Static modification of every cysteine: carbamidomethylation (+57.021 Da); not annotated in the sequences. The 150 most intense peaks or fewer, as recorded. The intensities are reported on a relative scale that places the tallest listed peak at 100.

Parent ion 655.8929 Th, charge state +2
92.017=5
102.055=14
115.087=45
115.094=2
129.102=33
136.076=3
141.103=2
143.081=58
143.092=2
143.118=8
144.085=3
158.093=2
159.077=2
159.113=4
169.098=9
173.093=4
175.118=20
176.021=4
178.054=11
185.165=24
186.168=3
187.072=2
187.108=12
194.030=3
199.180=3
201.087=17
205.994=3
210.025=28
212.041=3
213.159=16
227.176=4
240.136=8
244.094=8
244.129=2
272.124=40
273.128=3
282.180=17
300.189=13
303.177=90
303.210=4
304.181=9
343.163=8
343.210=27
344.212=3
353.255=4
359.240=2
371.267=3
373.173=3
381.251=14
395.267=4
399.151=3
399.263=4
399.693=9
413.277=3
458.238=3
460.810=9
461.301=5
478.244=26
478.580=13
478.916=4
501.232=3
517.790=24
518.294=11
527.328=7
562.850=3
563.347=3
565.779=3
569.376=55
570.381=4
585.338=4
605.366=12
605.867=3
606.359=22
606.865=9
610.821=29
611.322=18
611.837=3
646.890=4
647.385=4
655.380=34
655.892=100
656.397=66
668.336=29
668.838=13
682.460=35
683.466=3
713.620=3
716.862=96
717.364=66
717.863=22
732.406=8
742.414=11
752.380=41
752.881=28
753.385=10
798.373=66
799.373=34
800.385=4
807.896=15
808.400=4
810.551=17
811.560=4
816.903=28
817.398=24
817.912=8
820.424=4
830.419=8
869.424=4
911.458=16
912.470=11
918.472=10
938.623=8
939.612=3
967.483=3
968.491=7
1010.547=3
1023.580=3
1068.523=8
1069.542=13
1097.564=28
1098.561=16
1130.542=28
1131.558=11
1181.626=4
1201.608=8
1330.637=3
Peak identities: y(1) 175.118; y(3) 359.240; y(5) 569.376; y(6) 682.460; y(7) 810.551; y(8) 938.623; y(9)^2+ 527.328; y(10)^2+ 562.850; y(11)^2+ 606.359; b(2) 187.108; b(4) 373.173; b(5) 501.232; b(7) 742.414; b(10) 1023.580; y(1)-17 158.093; y(8)-17^2+ 461.301; b(2)-18 169.098; b(3)-18 240.136; a(2) 159.113; prec-18^2+ 646.890; prec-17^2+ 647.385; prec^2+ 655.892; y(10)^2+ iso1 563.347; y(5) iso1 570.381; y(11)^2+ iso1 606.865; prec^2+ iso1 656.397; y(6) iso1 683.466; y(7) iso1 811.560
Sequence: VSADQKLPLALR
Confidence: very high
Alternative assignments: nothing close
PTMs: none
Elemental formula: C58H103N17O17
Calculated mass: 1309.7718 Da
Mass error: -0.4 ppm
Explained intensity: 23%
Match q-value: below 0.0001
Protein: Tetratricopeptide repeat protein (PA4469, Q9HVV0)
Location: 85-96
Protein's organism: Pseudomonas aeruginosa
Neutral mass: 1309.771 Da

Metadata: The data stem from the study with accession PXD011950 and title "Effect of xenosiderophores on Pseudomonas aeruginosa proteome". This one is from Pseudomonas aeruginosa PAO1. Recorded for this sample: strain: PAO1; material: cell lysate; medium: iron-starvation medium. Protease used: trypsin. The mass spectrometer used for acquisition was Q Exactive.